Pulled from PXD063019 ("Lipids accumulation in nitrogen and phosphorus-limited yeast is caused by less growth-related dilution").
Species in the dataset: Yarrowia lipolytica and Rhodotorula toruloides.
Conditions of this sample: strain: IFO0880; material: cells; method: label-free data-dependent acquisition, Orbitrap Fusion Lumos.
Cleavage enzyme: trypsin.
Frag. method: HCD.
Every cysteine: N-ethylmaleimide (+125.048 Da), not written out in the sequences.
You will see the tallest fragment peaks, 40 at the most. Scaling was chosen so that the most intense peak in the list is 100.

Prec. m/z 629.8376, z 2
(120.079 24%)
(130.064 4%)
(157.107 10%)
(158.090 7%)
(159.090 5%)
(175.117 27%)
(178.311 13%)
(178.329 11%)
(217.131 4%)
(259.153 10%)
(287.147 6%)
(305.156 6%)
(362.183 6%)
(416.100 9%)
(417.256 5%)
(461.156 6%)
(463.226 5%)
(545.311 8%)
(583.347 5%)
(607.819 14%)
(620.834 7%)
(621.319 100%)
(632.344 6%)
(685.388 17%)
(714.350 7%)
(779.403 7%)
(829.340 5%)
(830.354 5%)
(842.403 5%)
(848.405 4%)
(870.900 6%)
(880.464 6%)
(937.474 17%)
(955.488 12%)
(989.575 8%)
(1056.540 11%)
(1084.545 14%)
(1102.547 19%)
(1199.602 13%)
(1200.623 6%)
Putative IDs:
#1 RFLQSFTGFR | secure
Modifications: none; Chemical formula: C59H87N17O14; Calculated mass: 1257.6618 Da; Precursor error: -0.9 ppm; Matched intensity: 66%; Bond coverage: 9 of 9
What each peak is: 175.117 is y1, 714.350 is y6, 842.403 is y7, 955.488 is y8, 1102.547 is y9, 417.256 is b3, 545.311 is b4, 632.344 is b5, 779.403 is b6, 880.464 is b7, 937.474 is b8, 1084.545 is b9, 157.107 is y1-H2O, 158.090 is y1-NH3, 305.156 is y2-NH3, 362.183 is y3-NH3, 463.226 is y4-NH3, 287.147 is b2-NH3, 620.834 is parent-H2O++, 621.319 is parent-NH3++, 120.079 is imm F